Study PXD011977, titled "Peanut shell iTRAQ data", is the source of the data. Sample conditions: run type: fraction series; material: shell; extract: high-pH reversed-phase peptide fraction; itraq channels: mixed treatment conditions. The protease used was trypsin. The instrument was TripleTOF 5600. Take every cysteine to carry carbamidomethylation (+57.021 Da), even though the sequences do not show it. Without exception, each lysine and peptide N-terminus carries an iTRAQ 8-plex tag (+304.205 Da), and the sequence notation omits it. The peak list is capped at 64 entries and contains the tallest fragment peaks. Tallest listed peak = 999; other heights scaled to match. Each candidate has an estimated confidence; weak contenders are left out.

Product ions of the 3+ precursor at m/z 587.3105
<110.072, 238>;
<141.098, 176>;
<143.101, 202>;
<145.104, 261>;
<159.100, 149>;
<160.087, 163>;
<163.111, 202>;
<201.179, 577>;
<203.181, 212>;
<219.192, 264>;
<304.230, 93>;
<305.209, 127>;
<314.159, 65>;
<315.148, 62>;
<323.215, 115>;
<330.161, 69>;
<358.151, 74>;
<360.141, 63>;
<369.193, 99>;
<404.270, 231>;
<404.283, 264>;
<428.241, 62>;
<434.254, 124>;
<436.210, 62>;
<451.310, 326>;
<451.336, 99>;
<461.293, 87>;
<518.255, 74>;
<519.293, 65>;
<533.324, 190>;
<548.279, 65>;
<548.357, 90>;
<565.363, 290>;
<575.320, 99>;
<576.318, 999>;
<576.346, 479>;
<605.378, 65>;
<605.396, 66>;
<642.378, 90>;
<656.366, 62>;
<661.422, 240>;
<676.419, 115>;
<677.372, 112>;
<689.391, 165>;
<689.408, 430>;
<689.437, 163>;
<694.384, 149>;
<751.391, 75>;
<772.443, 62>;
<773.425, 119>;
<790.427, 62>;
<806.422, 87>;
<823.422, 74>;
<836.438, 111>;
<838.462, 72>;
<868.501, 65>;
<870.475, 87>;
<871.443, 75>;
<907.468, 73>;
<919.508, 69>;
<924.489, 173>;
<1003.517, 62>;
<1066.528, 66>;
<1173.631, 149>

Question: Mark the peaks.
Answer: 451.310 -> y1; 565.363 -> y2; 924.489 -> y5; 404.283 -> b1; 461.293 -> b2; 576.318 -> b3; 689.408 -> b4; 836.438 -> b5; 1066.528 -> b7; 677.372 -> y3-17; 806.422 -> y4-17; 907.468 -> y5-17; 772.443 -> b5-64; 305.209 -> tag ion

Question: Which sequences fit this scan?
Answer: VGDIM[+15.9949]TEENK (near certain)

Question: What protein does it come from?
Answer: CBS domain-containing protein (Ahy_B01g051553, A0A445AM64), residues 133 to 142; number of other genes with the same peptide: 2.

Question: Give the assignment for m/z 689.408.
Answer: The identity of the m/z 689.408 peak is b4: the first 4 residues (VGDI), charge 1+.

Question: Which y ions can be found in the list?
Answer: y1, y2 and y5.

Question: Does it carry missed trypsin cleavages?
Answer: Zero.